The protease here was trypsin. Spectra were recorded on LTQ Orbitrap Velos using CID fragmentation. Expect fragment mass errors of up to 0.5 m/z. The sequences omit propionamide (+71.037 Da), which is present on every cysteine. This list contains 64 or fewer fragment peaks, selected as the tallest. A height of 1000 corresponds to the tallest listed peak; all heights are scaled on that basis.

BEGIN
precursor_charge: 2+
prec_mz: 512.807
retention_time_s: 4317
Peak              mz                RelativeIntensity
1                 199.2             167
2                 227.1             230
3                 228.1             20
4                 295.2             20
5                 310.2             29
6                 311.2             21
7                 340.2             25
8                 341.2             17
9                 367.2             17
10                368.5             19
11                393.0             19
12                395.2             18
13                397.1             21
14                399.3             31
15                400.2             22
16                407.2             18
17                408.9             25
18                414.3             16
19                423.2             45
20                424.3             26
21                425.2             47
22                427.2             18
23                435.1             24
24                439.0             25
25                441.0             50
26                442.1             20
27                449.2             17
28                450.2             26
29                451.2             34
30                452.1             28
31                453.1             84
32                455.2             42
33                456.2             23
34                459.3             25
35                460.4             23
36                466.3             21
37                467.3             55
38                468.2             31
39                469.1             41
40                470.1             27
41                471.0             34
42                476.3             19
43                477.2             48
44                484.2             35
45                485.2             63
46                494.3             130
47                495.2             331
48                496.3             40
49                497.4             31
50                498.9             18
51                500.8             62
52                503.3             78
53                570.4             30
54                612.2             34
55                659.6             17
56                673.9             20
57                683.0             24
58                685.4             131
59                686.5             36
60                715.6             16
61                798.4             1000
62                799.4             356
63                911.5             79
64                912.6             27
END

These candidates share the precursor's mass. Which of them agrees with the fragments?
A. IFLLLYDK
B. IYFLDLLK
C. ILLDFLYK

ILLDFLYK, option C.

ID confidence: high
Identified fragments:
- 199.2: a2
- 227.1: b2
- 310.2: y2
- 340.2: b3
- 423.2: y3
- 455.2: b4
- 570.4: y4
- 685.4: y5
- 686.5: y5+i
- 798.4: y6
- 799.4: y6+i
- 911.5: y7
- 912.6: y7+i